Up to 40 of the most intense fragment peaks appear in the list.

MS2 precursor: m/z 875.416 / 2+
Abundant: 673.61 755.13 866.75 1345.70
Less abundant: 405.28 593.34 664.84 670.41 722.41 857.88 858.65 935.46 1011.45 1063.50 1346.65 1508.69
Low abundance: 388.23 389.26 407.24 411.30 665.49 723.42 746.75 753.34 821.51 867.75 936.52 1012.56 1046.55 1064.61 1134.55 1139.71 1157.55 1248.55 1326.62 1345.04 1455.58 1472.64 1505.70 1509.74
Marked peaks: y_3 407.24; y_4 593.34; y_5 722.41; y_6 821.51; y_7 935.46; y_8 1063.50; y_9 1134.55; y_11 1345.70; y_11²⁺ 673.61; y_12 1508.69; y_12²⁺ 755.13; b_3 405.28; b_10 1157.55; b_12 1472.64; y_8-NH3 1046.55; b_3-NH3 388.23; b_6-NH3 670.41; b_9-NH3 1011.45; b_11-NH3 1326.62; b_12-NH3 1455.58; parent-H2O²⁺ 866.75; y_5+i 723.42; y_7+i 936.52; b_9-NH3+i 1012.56; y_8+i 1064.61; y_11+i 1346.65; y_12+i 1509.74
What it could be:
1. QLYPNAQNVEWEMK [99%]
Modifications: none
Molecular formula: C78H116N20O24S
Share of listed intensity explained: 90%
Cleavages seen: 10 of 13
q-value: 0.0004
Observed mass: 1748.817 Da

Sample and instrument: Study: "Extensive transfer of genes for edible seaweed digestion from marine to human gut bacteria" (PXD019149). Source species: Bacteroides thetaiotaomicron. The sample: strain: 3731. Protease: trypsin. Measured on LTQ Orbitrap Classic (CID). Expect fragment mass errors of up to 0.5 m/z.